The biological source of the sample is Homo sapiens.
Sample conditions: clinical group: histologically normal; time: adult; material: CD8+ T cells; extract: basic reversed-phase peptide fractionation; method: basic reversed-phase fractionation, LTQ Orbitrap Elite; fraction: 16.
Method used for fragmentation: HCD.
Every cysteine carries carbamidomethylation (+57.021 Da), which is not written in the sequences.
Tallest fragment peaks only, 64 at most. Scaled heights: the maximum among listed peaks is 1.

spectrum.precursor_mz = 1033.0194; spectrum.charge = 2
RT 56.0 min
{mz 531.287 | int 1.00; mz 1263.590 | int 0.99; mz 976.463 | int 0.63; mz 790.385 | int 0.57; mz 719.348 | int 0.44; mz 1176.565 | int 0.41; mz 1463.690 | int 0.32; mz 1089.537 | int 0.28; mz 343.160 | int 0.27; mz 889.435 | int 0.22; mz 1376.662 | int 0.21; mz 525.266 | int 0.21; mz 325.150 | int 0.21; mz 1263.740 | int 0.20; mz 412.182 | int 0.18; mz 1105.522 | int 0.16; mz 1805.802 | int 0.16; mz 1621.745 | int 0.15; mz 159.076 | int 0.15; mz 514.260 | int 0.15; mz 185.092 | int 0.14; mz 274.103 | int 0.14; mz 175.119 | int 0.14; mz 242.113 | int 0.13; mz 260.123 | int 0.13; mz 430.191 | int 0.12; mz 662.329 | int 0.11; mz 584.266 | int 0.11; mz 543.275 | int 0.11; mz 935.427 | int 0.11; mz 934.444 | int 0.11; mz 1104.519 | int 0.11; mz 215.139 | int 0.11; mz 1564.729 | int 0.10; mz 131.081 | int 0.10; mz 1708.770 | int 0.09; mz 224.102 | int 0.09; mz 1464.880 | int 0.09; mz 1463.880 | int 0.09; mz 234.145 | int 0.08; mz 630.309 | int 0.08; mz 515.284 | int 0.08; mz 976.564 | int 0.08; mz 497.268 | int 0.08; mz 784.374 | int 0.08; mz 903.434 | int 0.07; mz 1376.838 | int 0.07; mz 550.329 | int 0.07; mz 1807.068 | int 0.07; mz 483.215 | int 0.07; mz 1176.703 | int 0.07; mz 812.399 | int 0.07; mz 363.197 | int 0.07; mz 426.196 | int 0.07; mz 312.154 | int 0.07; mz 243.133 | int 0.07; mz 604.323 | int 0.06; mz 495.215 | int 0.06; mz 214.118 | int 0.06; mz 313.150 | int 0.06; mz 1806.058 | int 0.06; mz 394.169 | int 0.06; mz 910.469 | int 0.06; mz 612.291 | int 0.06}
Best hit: SATPSGTSISSLSVAGMPATSR
Reliability: 99%
Mods: none
Chemical formula: C84H145N25O33S
Theoretical neutral mass: 2064.0157 Da
Share of listed intensity explained: 49%
Cleavages seen: 11 of 21
From protein: Runt-related transcription factor 3 (RUNX3, Q13761)
Position in protein: 281-302
Species: Homo sapiens
Measured neutral mass: 2064.024 Da
Residues whose order the peaks leave open: S1-A2, P4-S11, P18-A19, T20-S21
Peak assignments: {"a2": 131.081, "b2": 159.076, "y1": 175.119, "PS internal": 185.092, "b3-H2O": 242.113, "b3": 260.123, "TPSG internal": 343.160, "y3": 363.197, "b5-H2O": 426.196, "PSGTS internal": 430.191, "b6-H2O": 483.215, "y5-NH3": 514.260, "y5": 531.287, "PSGTSI internal": 543.275, "b7-H2O": 584.266, "y6": 662.329, "y7": 719.348, "b9-H2O": 784.374, "y8": 790.385, "b11": 976.463, "b12": 1089.537, "b13": 1176.565}